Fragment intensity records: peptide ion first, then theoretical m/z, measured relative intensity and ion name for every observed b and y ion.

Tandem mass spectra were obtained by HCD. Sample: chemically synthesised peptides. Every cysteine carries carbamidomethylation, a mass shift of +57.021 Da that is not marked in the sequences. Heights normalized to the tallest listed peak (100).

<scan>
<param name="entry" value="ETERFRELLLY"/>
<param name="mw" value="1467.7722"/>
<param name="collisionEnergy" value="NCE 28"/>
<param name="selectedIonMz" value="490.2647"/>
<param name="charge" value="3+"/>
<mz>182.081 295.165 474.730 531.272 587.814 644.356</mz>
<I>37.0 4.0 2.0 9.0 69.0 100.0</I>
<ion>"y_1" "y_2" "b_7(2+)" "b_8(2+)" "b_9(2+)" "b_10(2+)"</ion>
</scan>

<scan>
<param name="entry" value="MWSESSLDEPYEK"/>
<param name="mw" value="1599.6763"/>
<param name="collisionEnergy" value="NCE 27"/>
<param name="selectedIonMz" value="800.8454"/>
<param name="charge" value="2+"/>
<mz>147.113 318.127 405.159 536.271 665.314 735.325 780.341 893.425 980.457 1067.489 1196.532 1283.564</mz>
<I>9.0 51.0 11.0 44.0 13.0 9.0 16.0 12.0 30.0 23.0 16.0 100.0</I>
<ion>"y_1" "b_2" "b_3" "y_4" "y_5" "y_12(2+)" "y_6" "y_7" "y_8" "y_9" "y_10" "y_11"</ion>
</scan>

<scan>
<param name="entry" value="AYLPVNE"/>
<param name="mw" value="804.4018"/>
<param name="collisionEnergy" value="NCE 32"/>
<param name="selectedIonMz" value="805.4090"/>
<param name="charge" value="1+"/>
<mz>235.108 262.103 348.192 361.172 445.245 458.225 571.309</mz>
<I>27.0 59.0 6.0 8.0 6.0 100.0 12.0</I>
<ion>"b_2" "y_2" "b_3" "y_3" "b_4" "y_4" "y_5"</ion>
</scan>

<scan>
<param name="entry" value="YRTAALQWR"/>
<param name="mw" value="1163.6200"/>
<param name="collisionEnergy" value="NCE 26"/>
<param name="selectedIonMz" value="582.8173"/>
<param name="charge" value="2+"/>
<mz>175.119 320.172 361.198 402.722 421.219 489.257 495.761 501.286 563.294 602.341 673.378 676.378 744.415 804.436 845.463 990.516</mz>
<I>58.6 34.5 6.9 3.4 13.8 13.8 6.9 6.9 10.3 13.8 17.2 27.6 31.0 62.1 100.0 37.9</I>
<ion>"y_1" "b_2" "y_2" "b_7(2+)" "b_3" "y_3" "b_8(2+)" "y_8(2+)" "b_5" "y_4" "y_5" "b_6" "y_6" "b_7" "y_7" "b_8"</ion>
</scan>

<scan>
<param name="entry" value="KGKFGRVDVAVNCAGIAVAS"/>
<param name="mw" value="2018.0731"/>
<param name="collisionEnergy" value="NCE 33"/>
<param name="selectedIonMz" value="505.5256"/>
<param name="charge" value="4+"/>
<mz>106.050 177.087 276.155 314.219 424.579 444.756 477.922 494.290 501.601 520.609 529.809 558.303 579.343 636.365 716.380 751.898 780.409 836.951 872.470 888.505 1058.611 1157.679</mz>
<I>43.0 26.0 1.0 1.0 5.0 5.0 8.0 7.0 3.0 7.0 42.0 1.0 34.0 36.0 17.0 13.0 100.0 16.0 20.0 2.0 3.0 2.0</I>
<ion>"y_1" "y_2" "y_3" "b_3" "b_12(3+)" "b_8(2+)" "b_13(3+)" "b_9(2+)" "b_14(3+)" "b_15(3+)" "b_10(2+)" "b_16(3+)" "b_11(2+)" "b_12(2+)" "b_13(2+)" "b_14(2+)" "b_15(2+)" "b_16(2+)" "b_17(2+)" "b_8" "b_10" "b_11"</ion>
</scan>

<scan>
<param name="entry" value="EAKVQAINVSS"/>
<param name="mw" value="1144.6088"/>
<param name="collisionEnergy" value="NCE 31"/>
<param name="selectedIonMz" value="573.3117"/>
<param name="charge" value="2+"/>
<mz>106.050 193.082 201.087 292.150 314.177 329.182 370.719 406.193 427.740 428.250 477.274 520.790 556.309 627.346 740.430 854.473 945.536 953.541</mz>
<I>15.7 100.0 8.6 11.4 2.9 7.1 4.3 10.0 34.3 22.9 20.0 5.7 18.6 28.6 41.4 94.3 5.7 20.0</I>
<ion>"y_1" "y_2" "b_2" "y_3" "b_6(2+)" "b_3" "b_7(2+)" "y_4" "b_8(2+)" "b_4" "b_9(2+)" "b_10(2+)" "b_5" "b_6" "b_7" "b_8" "y_9" "b_9"</ion>
</scan>

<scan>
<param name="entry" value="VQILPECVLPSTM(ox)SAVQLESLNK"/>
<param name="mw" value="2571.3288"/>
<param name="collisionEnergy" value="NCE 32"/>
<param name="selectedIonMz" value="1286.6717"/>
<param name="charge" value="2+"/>
<mz>147.113 228.134 261.156 341.218 374.240 454.302 461.272 590.314 703.398 712.359 760.885 817.427 831.457 840.428 930.525 939.497 1001.563 1052.581 1060.024 1088.595 1116.566 1235.630 1336.678 1423.710 1520.762 1633.847 1732.915</mz>
<I>1.0 100.0 8.0 93.0 3.0 12.0 11.0 7.0 8.0 9.0 3.0 2.0 11.0 5.0 6.0 10.0 3.0 4.0 4.0 5.0 2.0 2.0 3.0 3.0 47.0 10.0 2.0</I>
<ion>"y_1" "b_2" "y_2" "b_3" "y_3" "b_4" "y_4" "y_5" "y_6" "y_13(2+)" "y_14(2+)" "y_15(2+)" "y_7" "b_7" "y_8" "b_8" "y_9" "b_9" "y_19(2+)" "y_10" "y_20(2+)" "y_11" "y_12" "y_13" "y_14" "y_15" "y_16"</ion>
</scan>

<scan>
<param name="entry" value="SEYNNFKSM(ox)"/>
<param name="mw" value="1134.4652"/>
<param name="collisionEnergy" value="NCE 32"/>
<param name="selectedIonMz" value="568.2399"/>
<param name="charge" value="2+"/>
<mz>166.053 217.082 253.085 380.145 381.180 460.203 528.249 608.231 642.292 756.334 919.398</mz>
<I>34.4 100.0 33.3 7.5 45.2 4.3 38.7 5.4 35.5 45.2 30.1</I>
<ion>"y_1" "b_2" "y_2" "b_3" "y_3" "y_7(2+)" "y_4" "b_5" "y_5" "y_6" "y_7"</ion>
</scan>

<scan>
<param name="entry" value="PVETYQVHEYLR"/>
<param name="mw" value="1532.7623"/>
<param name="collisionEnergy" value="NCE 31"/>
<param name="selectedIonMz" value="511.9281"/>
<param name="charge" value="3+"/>
<mz>175.119 197.128 288.203 326.171 359.188 408.722 427.219 451.266 472.751 542.259 554.283 580.309 590.282 604.807 669.328 717.368 718.862 816.436 944.495 1107.558 1208.606</mz>
<I>28.0 58.0 8.0 17.0 37.0 7.0 11.0 22.0 11.0 4.0 35.0 52.0 5.0 53.0 74.0 100.0 58.0 50.0 30.0 17.0 10.0</I>
<ion>"y_1" "b_2" "y_2" "b_3" "y_5(2+)" "y_6(2+)" "b_4" "y_3" "y_7(2+)" "b_9(2+)" "y_8(2+)" "y_4" "b_5" "y_9(2+)" "y_10(2+)" "y_5" "y_11(2+)" "y_6" "y_7" "y_8" "y_9"</ion>
</scan>

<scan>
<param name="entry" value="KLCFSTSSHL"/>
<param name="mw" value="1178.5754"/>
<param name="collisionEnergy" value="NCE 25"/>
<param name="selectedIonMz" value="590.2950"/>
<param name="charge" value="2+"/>
<mz>132.102 242.186 269.161 356.193 402.217 443.225 469.705 524.748 526.247 544.273 549.285 631.305 636.317 737.365 778.373 824.397 911.429 938.404 1048.488 1051.488</mz>
<I>2.0 18.0 32.0 9.0 12.0 7.0 8.0 100.0 5.0 8.0 7.0 23.0 3.0 4.0 27.0 6.0 38.0 66.0 3.0 38.0</I>
<ion>"y_1" "b_2" "y_2" "y_3" "b_3" "y_4" "y_8(2+)" "b_9(2+)" "y_9(2+)" "y_5" "b_4" "y_6" "b_5" "b_6" "y_7" "b_7" "b_8" "y_8" "b_9" "y_9"</ion>
</scan>

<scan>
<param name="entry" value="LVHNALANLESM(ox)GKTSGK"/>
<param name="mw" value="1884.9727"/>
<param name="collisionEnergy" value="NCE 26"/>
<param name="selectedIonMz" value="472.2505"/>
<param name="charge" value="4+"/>
<mz>147.113 204.134 213.160 268.153 291.166 324.695 350.219 351.846 360.214 362.687 389.861 392.214 406.203 417.235 464.262 470.724 473.777 520.309 527.266 535.299 558.614 577.330 584.287 591.637 619.806 648.383 676.348 719.420 724.366 811.398 833.463 940.440 1053.525</mz>
<I>4.0 7.0 1.0 17.0 9.0 12.0 8.0 9.0 6.0 4.0 5.0 14.0 71.0 6.0 10.0 81.0 4.0 2.0 77.0 100.0 7.0 17.0 79.0 4.0 68.0 52.0 1.0 30.0 7.0 31.0 29.0 18.0 1.0</I>
<ion>"y_1" "y_2" "b_2" "b_5(2+)" "y_3" "b_6(2+)" "b_3" "y_10(3+)" "b_7(2+)" "y_7(2+)" "y_11(3+)" "y_4" "y_8(2+)" "b_8(2+)" "b_4" "y_9(2+)" "b_9(2+)" "y_5" "y_10(2+)" "b_5" "y_16(3+)" "y_6" "y_11(2+)" "y_17(3+)" "y_12(2+)" "b_6" "y_13(2+)" "b_7" "y_7" "y_8" "b_8" "y_9" "y_10"</ion>
</scan>

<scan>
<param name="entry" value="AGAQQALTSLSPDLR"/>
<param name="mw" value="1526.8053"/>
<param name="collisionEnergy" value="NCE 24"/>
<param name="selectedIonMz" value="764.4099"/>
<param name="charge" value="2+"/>
<mz>129.066 175.119 200.103 288.203 328.162 403.230 456.220 500.283 501.285 527.257 587.315 600.833 640.341 664.862 700.399 741.389 787.431 828.421 888.479 941.505 1001.563 1028.537 1072.600 1200.658 1240.617 1353.701</mz>
<I>2.0 6.0 16.0 33.0 28.0 2.0 25.0 67.0 10.0 34.0 79.0 2.0 33.0 7.0 30.0 19.0 64.0 6.0 100.0 10.0 71.0 15.0 60.0 29.0 3.0 1.0</I>
<ion>"b_2" "y_1" "b_3" "y_2" "b_4" "y_3" "b_5" "y_4" "y_9(2+)" "b_6" "y_5" "y_11(2+)" "b_7" "y_12(2+)" "y_6" "b_8" "y_7" "b_9" "y_8" "b_10" "y_9" "b_11" "y_10" "y_11" "b_13" "b_14"</ion>
</scan>

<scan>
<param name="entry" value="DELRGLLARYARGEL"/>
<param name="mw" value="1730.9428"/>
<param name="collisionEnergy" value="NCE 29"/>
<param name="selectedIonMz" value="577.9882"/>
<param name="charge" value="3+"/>
<mz>132.102 245.077 468.257 512.799 514.262 524.799 545.304 594.330 609.851 629.849 684.367 708.367 797.452</mz>
<I>53.8 46.2 7.7 61.5 15.4 23.1 23.1 7.7 100.0 7.7 23.1 38.5 15.4</I>
<ion>"y_1" "b_2" "y_8(2+)" "b_9(2+)" "b_4" "y_9(2+)" "y_5" "b_10(2+)" "y_11(2+)" "b_11(2+)" "b_6" "y_6" "b_7"</ion>
</scan>

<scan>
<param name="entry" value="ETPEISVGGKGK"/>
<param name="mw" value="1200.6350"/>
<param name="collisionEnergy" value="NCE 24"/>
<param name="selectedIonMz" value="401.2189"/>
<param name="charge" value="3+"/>
<mz>204.134 223.640 231.098 273.174 316.690 373.232 437.753 446.272 486.280 536.803 545.341 632.373 745.457 874.499</mz>
<I>2.7 4.1 6.8 1.4 8.2 6.8 6.8 21.9 100.0 1.4 5.5 12.3 11.0 2.7</I>
<ion>"y_2" "y_5(2+)" "b_2" "y_6(2+)" "y_7(2+)" "y_8(2+)" "y_9(2+)" "y_5" "y_10(2+)" "y_11(2+)" "y_6" "y_7" "y_8" "y_9"</ion>
</scan>